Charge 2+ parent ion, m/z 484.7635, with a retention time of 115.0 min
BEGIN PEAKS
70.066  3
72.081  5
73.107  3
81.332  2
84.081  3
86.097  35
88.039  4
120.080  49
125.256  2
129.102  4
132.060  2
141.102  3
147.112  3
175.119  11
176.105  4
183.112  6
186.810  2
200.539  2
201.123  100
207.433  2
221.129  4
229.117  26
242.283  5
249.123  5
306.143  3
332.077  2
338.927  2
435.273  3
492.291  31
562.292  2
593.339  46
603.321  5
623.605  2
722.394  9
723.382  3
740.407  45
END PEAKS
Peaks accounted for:
| m/z | ion |
|---|---|
| 175.119 | y1+ +R |
| 435.273 | y3+ +FL |
| 492.291 | y4+ +G |
| 593.339 | y5+ +T |
| 740.407 | y6+ +F |
| 229.117 | b2+ +DL |
| 722.394 | y6-H2O+ |
| 723.382 | y6-NH3+ |
| 88.039 | a1+ |
| 201.123 | a2+ |
| 221.129 | FT-CO internal |
| 249.123 | FT internal |
| 306.143 | FTG internal |
| 86.097 | immonium L/I |
| 120.080 | immonium F |
Top hit: DLFTGFLR - 0.99
Modifications: none; Molecular formula: C46H69N11O12; Calculated monoisotopic mass: 967.5127 Da; Error: -0.3 ppm; Cleavages seen: 5 of 7; Protein match: Spore cortex lytic enzyme (BATR1942_00375, A0ABN3Z4V8); Species: Bacillus atrophaeus; Residues whose order the peaks leave open: D1-L2, F6-L7

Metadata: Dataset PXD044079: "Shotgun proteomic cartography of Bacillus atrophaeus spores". Sample origin: Bacillus atrophaeus ATCC 9372. The peptides result from digestion with trypsin. Instrument used: Q Exactive HF.